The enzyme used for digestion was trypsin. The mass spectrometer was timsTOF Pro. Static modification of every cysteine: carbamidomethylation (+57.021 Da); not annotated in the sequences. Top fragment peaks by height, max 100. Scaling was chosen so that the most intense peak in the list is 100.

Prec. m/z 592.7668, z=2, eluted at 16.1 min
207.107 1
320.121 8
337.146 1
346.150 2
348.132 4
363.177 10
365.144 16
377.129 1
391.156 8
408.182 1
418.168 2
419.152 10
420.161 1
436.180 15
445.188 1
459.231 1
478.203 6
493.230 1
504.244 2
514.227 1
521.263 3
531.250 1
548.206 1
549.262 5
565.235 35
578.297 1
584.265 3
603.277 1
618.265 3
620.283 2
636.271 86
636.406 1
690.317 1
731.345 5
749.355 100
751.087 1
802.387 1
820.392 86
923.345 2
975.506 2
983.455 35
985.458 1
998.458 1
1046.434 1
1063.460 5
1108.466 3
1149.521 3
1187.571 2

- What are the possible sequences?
  SNYALASDGMR
P(correct): 99%
Could also be: none found

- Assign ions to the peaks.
  y3: 363.177
y4: 478.203
y5: 565.235
y6: 636.271
y7: 749.355
y8: 820.392
y9: 983.455
b3: 365.144
b4: 436.180
b5: 549.262
y3-NH3: 346.150
y5-NH3: 548.206
y6-H2O: 618.265
y7-H2O: 731.345
y8-H2O: 802.387
b4-H2O: 418.168
b4-NH3: 419.152
b5-H2O: 531.250
b6-NH3: 603.277
a3: 337.146
a4: 408.182

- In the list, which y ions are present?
  y3, y4, y5, y6, y7, y8 and y9.

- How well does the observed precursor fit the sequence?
  The mass error is -8.5 ppm, as the calculated m/z is 592.7719.